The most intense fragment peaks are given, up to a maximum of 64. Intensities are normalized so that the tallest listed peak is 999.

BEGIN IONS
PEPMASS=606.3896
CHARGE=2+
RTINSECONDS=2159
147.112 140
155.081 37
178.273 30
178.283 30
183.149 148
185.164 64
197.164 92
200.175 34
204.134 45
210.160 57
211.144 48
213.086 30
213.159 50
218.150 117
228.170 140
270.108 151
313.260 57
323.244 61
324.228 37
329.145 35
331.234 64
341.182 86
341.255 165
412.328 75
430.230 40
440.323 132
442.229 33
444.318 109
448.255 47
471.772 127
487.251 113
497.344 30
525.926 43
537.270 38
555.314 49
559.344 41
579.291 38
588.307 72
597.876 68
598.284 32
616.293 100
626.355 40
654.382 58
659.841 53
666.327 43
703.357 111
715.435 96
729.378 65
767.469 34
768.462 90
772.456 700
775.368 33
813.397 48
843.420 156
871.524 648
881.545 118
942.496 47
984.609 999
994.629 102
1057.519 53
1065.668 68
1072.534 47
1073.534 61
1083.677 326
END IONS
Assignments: y1 at 147.112, y2 at 218.150, y3 at 331.234, y4 at 444.318, y5 at 559.344, y7 at 715.435, y8 at 772.456, y9 at 871.524, y10 at 984.609, y11 at 1083.677, b2 at 228.170, b3 at 341.255, b4 at 440.323, b5 at 497.344, b8 at 768.462, b9 at 881.545, b10 at 994.629, b11 at 1065.668, b2-H2O at 210.160, b2-NH3 at 211.144, b3-H2O at 323.244, b3-NH3 at 324.228, a2 at 200.175, a3 at 313.260, a4 at 412.328, p-NH3++ at 597.876, VI-CO internal at 185.164, VI internal at 213.159, GGVD internal at 329.145
Likeliest peptide: KVIVGGVDLLAK (0.99)
Elemental formula: C56H102N14O15
Theoretical neutral mass: 1210.7649 Da
Intensity explained: 68%
Precursor neutral mass: 1210.765 Da

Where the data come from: Species listed for the study: Homo sapiens and Mus musculus. Sample details: genotype: JMJD5 catalytically dead mutant. Protein digestion was performed with trypsin. Instrument = Orbitrap Fusion Lumos; fragmentation = HCD.